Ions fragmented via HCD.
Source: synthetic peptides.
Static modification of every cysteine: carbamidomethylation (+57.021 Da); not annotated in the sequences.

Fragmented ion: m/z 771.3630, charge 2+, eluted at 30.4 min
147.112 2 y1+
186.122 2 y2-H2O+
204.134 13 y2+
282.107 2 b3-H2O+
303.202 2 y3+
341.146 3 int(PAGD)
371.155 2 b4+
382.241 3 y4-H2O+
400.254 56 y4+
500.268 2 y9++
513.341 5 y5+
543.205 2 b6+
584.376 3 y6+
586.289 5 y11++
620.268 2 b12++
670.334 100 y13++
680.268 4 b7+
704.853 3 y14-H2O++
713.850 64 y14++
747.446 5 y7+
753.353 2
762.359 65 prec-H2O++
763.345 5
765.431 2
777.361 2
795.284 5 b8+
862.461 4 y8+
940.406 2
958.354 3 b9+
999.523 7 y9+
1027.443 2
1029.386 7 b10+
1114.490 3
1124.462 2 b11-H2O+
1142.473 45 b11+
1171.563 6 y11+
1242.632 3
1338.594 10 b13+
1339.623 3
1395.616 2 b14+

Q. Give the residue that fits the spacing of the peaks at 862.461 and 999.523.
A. The match is histidine (H): gap 137.062, residue mass 137.059.

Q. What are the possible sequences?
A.
* DSPAGDHDYALPVGK (almost certain)